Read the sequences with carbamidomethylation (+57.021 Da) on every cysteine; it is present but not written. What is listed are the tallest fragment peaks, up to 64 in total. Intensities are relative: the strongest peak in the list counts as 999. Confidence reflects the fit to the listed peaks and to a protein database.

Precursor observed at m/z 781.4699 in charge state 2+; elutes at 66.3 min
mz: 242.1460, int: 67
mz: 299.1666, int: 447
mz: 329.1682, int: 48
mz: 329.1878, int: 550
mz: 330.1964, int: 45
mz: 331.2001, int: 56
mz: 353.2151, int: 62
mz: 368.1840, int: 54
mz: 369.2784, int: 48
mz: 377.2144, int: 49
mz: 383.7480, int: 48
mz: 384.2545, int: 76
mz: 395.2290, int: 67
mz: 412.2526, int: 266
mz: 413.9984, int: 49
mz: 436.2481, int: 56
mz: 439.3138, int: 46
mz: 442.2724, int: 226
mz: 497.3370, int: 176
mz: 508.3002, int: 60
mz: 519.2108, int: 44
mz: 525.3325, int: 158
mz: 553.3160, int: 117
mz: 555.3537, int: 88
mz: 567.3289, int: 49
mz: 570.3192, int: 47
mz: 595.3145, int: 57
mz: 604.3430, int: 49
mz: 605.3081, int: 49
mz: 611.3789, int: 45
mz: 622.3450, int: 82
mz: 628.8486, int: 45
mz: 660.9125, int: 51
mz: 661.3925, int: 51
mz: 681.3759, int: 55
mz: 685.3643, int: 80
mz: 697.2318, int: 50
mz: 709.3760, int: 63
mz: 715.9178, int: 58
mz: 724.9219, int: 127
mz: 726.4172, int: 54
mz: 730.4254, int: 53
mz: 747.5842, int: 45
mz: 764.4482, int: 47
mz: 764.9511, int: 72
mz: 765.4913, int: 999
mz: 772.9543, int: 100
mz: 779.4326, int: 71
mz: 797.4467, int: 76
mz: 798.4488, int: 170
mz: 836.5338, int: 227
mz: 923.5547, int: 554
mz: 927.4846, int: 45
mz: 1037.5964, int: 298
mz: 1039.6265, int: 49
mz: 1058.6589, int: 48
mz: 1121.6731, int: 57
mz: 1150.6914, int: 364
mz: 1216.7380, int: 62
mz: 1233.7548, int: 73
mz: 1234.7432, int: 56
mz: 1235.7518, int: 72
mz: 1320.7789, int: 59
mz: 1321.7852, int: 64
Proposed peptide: LQGLLNSAPLLLPGR, almost certain
Modifications: none | Formula: C71H124N20O19 | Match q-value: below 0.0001 | Neutral mass: 1560.925 Da
Assigned peaks: 242.1460 = b2, 299.1666 = b3, 329.1878 = y3, 384.2545 = a4, 395.2290 = b4-NH3, 412.2526 = b4, 442.2724 = y4, 497.3370 = a5, 508.3002 = b5-NH3, 525.3325 = b5, 555.3537 = y5, 567.3289 = y11-NH3^2, 622.3450 = b6-NH3, 660.9125 = y13^2, 709.3760 = b7-NH3, 715.9178 = y14-H2O^2, 724.9219 = y14^2, 726.4172 = b7, 765.4913 = y7, 772.9543 = p-NH3^2, 779.4326 = b8-H2O, 797.4467 = b8, 836.5338 = y8, 923.5547 = y9, 1037.5964 = y10, 1150.6914 = y11, 1216.7380 = b12-NH3, 1233.7548 = b12, 1320.7789 = y13, 1321.7852 = y13+i

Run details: Sample details: organism: Macaca fascicularis; material: sperm. Protease for the digest: trypsin. MS used: timsTOF Pro.